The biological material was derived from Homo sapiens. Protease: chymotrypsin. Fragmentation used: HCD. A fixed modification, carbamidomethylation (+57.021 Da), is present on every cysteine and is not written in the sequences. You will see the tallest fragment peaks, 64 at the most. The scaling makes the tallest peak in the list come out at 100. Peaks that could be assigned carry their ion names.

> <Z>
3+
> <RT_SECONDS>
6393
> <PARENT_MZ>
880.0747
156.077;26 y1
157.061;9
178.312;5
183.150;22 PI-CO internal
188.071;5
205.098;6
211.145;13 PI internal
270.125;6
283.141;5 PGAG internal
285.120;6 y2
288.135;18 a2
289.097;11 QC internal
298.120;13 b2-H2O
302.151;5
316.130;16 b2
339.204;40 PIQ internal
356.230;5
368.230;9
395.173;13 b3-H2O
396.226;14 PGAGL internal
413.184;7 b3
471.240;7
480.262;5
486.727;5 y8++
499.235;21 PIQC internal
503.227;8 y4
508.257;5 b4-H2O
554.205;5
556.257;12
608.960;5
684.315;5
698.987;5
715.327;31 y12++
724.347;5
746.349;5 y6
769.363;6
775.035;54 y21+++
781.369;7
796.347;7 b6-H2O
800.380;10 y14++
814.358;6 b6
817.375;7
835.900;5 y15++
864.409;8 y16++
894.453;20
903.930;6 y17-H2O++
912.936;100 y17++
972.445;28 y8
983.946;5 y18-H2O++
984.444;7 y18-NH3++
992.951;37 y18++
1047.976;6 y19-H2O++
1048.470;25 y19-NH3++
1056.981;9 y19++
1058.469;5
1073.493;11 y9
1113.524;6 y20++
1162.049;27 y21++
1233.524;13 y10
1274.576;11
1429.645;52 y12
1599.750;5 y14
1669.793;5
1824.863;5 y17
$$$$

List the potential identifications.
#1 EWPIQCPGAGLPVCTPEKDFAEH: 99%